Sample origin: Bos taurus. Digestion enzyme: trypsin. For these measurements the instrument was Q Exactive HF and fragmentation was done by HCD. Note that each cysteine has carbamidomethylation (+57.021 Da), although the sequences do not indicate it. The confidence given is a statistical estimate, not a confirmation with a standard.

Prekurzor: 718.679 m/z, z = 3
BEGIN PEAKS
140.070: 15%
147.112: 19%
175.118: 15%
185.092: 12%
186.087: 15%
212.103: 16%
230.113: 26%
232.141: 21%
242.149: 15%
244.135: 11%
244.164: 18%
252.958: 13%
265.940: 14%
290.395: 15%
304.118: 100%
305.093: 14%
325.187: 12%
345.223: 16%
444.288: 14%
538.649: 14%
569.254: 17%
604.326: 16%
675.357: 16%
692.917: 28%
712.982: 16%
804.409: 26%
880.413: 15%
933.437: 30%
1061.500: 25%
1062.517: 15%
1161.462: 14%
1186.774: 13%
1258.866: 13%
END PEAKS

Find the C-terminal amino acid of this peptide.
Arginine [R].

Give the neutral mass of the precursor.
First m/z − 1.00728, then × 3: 2153.015 Da.

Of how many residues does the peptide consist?
Residues: 18.

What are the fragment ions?
* 175.118 = y1
* 212.103 = b2-H2O
* 230.113 = b2
* 232.141 = y2
* 325.187 = b3-H2O
* 345.223 = y3
* 444.288 = y4
* 569.254 = b5-NH3
* 604.326 = y5
* 675.357 = y6
* 804.409 = y7
* 933.437 = y8
* 1061.500 = y9

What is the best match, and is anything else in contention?
QTLQDIEQHQEEACVIGR
Match confidence: almost certain